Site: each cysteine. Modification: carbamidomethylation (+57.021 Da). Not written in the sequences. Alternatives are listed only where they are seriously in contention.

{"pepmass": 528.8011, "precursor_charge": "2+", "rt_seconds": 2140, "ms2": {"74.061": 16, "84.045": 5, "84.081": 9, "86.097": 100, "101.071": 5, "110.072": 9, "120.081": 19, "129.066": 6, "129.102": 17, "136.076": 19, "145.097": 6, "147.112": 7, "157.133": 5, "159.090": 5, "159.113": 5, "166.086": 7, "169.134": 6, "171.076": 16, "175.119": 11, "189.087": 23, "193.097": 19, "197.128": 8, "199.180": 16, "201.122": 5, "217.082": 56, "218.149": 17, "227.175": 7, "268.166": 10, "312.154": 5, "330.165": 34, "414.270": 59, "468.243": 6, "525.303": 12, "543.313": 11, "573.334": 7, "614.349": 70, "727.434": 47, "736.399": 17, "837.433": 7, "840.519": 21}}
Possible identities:
  TDLLAEPVAK (prob. 0.99)
Formula: C47H81N11O16
Explained intensity: 77%
Bond coverage: 7 of 9
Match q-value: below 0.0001
Source protein: YbaK-like protein (RAM_02205, A0A9R0NQT9)
Position in protein: 18-27
Protein's organism: Amycolatopsis mediterranei
Peak annotations:
L/I immonium 86.097
y6 614.349
y4 414.270
b2 217.082
y7 727.434
b3 330.165
a2 189.087
y8 840.519
y1-H2O 129.102
y2 218.149
internal LL-CO 199.180
a1 74.061
y5-H2O 525.303
y5 543.313
internal PVA 268.166
K-NH3 immonium 84.081
internal PV 197.128
internal LL 227.175
y1 147.112
internal PV-CO 169.134
E-H2O immonium 84.045
b3-H2O 312.154
y2-NH3 201.122

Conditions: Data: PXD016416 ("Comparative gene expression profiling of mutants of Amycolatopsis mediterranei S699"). The sample material stems from Amycolatopsis mediterranei S699. Sample details: material: cells. Enzymatic digestion was performed using trypsin. The mass spectrometer used for acquisition was Q Exactive.